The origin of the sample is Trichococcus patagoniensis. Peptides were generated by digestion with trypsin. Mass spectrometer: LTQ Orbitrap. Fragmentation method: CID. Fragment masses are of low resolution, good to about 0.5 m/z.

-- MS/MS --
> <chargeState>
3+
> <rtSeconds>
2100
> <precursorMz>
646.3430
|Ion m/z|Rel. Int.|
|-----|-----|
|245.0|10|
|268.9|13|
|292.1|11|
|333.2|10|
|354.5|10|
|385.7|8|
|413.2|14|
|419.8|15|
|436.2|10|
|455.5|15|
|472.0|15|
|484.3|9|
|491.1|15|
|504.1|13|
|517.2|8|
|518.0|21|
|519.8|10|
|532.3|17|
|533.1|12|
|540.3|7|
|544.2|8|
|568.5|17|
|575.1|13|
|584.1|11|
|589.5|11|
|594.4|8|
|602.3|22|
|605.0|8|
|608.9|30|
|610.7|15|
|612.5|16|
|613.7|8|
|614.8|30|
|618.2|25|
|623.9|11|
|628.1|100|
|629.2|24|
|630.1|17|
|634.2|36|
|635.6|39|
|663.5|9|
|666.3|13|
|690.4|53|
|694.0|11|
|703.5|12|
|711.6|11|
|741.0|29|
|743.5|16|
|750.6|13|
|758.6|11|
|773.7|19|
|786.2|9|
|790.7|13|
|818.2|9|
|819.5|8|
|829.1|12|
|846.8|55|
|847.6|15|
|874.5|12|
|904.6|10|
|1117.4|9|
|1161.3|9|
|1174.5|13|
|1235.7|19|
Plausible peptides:
1. MLLVTPYDKSSIGDIER	very strong, 99%
Calculated monoisotopic mass: 1935.9976 Da; Explained intensity: 23%; Bond coverage: 7 of 16; Protein: Ribosome-recycling factor (frr, A0A2T5IKA4); Location: 64-80
Annotated peaks:
245.0,b2
532.3,y4
540.3,b5-H2O
575.1,b10 2+
618.2,b11 2+
690.4,y12 2+
703.5,b13 2+
741.0,y13 2+
790.7,y14 2+
846.8,y15 2+
1235.7,b11